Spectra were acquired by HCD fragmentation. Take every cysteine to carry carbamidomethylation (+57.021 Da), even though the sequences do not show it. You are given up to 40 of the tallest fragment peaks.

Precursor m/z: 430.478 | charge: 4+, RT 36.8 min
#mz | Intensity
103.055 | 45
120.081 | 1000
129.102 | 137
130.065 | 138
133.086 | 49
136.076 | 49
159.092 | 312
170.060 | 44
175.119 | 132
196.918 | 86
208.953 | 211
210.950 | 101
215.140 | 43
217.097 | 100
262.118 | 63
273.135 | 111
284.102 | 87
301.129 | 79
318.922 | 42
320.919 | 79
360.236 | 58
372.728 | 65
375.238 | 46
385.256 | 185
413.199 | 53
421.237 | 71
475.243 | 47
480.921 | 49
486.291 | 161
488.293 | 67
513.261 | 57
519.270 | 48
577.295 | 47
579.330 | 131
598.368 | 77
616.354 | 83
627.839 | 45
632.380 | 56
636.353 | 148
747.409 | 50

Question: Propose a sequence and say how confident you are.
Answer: FNWNWINKQQGKR (0.99)

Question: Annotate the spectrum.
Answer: 120.081: imm. F, 159.092: imm. W, 175.119: y1, 262.118: b2, 273.135: internal-NW-CO, 301.129: internal-NW, 360.236: y3, 372.728: y6^2, 421.237: y7-NH3^2, 486.291: y8^2, 488.293: y4, 579.330: y9^2, 616.354: y5, 627.839: y10-NH3^2, 636.353: y10^2